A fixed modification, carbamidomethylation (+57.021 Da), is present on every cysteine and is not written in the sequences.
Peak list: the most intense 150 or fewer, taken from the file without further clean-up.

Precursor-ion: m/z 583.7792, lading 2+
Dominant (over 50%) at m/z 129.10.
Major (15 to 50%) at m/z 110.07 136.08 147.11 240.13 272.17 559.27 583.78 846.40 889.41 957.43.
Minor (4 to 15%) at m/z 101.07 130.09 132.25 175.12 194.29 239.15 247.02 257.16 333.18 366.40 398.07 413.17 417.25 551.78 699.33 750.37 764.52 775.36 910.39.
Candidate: KQFGM(+15.99)PEGEK
Confidence: very likely
Next best: none close
Formula: C50H79N13O17S; Error: +0.1 ppm; Bond coverage: 4 of 9; Protein: TBC1 domain family member 9B (TBC1D9B, Q66K14); Position in protein: 146-155; Taxon: Homo sapiens; Measured neutral mass: 1165.544 Da
Fragment ions:
mz,ion
101.07,Imm-Q
129.10,y1-H2O
130.09,y1-NH3
147.11,y1
239.15,b2-H2O
240.13,b2-NH3
257.16,b2
333.18,y3
413.17,internal PEGE
551.78,parent-CH4SO++
559.27,y5
583.78,parent++
699.33,y7-CH4SO
846.40,y8-CH4SO
910.39,y8

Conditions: The origin of the sample is Homo sapiens. Recorded for this sample: strain: VCaP; material: prostate cancer cell line. Enzymatic digestion was performed using trypsin. Mass spectrometer Q Exactive Plus, fragmentation HCD.